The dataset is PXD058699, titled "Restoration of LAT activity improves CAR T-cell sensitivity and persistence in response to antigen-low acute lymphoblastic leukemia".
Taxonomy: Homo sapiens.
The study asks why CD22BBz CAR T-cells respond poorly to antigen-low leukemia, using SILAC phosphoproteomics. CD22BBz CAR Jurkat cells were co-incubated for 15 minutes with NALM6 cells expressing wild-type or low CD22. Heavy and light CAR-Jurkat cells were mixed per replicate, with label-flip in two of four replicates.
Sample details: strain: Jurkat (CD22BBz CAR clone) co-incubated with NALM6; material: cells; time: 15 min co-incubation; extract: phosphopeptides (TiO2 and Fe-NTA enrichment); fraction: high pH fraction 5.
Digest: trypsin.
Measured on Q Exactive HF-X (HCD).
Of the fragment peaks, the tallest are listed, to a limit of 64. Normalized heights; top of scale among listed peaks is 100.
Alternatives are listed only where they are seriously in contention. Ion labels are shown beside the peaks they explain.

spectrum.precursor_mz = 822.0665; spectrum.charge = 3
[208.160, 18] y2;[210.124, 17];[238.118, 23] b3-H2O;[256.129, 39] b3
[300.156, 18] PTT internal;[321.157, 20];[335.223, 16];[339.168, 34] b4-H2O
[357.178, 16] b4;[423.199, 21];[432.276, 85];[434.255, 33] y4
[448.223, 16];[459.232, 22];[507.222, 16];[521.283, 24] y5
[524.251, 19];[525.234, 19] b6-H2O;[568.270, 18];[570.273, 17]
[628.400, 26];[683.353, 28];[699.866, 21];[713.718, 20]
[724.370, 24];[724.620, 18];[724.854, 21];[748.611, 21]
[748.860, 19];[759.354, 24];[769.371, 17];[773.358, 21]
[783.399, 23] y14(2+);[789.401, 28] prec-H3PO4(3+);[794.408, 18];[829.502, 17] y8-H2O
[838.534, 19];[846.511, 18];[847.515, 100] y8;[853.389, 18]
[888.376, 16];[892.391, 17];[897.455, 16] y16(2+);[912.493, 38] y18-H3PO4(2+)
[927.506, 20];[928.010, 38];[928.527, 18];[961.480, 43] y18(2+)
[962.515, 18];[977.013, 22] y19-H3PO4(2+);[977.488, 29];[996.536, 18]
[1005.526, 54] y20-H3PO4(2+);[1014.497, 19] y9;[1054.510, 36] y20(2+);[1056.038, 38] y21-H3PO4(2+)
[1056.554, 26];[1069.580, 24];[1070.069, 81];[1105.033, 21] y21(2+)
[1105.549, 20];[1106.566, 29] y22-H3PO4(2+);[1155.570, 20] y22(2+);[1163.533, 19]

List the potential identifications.
GPTTGEGALDLSDVHS[Phospho]PPK[Label:2H(4)]SPEGK[Label:2H(4)]
Chance of being right: 0.95

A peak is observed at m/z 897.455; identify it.
m/z 897.455 represents y16(2+), namely the last 16 residues (LDLSDVHSPPKSPEGK), charge 2+.

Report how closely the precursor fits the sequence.
Expected m/z 822.0663; deviation +0.3 ppm.